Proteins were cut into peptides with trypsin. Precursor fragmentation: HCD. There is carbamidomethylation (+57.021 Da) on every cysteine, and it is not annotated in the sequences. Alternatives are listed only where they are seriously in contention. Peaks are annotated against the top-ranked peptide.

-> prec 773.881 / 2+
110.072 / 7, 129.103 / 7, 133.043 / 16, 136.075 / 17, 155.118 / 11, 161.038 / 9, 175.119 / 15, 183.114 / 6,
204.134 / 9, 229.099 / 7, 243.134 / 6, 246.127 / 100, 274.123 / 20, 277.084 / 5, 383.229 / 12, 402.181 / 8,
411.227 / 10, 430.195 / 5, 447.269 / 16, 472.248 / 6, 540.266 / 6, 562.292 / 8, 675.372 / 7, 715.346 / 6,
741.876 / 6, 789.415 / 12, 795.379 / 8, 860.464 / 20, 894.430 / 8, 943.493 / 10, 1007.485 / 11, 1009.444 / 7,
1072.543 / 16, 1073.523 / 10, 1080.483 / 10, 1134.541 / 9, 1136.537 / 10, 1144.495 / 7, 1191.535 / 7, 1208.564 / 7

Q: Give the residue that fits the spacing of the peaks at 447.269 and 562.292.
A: The two peaks differ by 115.023; this matches aspartate (D), residue mass 115.027.

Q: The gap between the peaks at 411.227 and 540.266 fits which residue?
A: Peak-to-peak difference 129.039; matches glutamate (E), residue mass 129.043.

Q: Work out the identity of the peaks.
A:
y1 +R 175.119
y4 +GSK 447.269
y5 +D 562.292
y6 +L 675.372
y7 +N 789.415
y8 +A 860.464
y9 +M(+15.99) 1007.485
y10 +E 1136.537
b4 411.227
b5 +E 540.266
y9-CH4SO 943.493
y10-CH4SO 1072.543
a4 383.229
precursor-CH4SO^2 741.876

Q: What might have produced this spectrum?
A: (-17.03)-QSVIEM(+15.99)ANLDGSKR (prob. 99%)